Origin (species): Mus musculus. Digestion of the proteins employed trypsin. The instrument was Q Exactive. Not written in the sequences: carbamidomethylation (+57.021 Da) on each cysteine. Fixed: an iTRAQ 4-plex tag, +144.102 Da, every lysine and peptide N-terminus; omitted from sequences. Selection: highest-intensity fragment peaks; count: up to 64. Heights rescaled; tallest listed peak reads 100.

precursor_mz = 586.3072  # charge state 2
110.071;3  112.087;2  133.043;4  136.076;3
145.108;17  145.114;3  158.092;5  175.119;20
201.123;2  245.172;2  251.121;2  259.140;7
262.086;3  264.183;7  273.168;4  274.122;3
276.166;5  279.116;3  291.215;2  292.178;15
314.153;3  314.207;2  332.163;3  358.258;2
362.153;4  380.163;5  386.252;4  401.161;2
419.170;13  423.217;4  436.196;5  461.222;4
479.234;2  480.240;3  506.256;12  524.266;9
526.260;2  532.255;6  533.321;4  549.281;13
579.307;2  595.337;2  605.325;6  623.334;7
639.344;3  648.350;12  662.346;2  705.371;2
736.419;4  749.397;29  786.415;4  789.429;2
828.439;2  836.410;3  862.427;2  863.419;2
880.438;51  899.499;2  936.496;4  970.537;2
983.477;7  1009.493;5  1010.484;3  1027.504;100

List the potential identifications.
1) FMTVLCTR - 99%

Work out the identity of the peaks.
112.09 -> imm R-NH3, 133.04 -> imm C(cam), 145.11 -> intact tag, 158.09 -> y1-NH3, 175.12 -> y1, 201.12 -> int TV, 259.14 -> y2-NH3, 262.09 -> int CT, 264.18 -> a1, 274.12 -> int LC, 276.17 -> y2, 292.18 -> b1, 314.15 -> int MTV-H2O, 314.21 -> int TVL, 332.16 -> int MTV, 419.17 -> y3-NH3, 423.22 -> b2, 436.20 -> y3, 506.26 -> b3-H2O, 524.27 -> b3, 532.26 -> y4-NH3, 549.28 -> y4, 595.34 -> a4, 605.33 -> b4-H2O, 623.33 -> b4, 648.35 -> y5, 736.42 -> b5, 749.40 -> y6, 862.43 -> y7-H2O, 863.42 -> y7-NH3, 880.44 -> y7

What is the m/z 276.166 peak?
The peak at m/z 276.166 belongs to y2, i.e. the last 2 residues (TR), charge 1+.

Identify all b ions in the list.
b1, b2, b3, b4 and b5.

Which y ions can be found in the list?
y1, y2, y3, y4, y5, y6 and y7.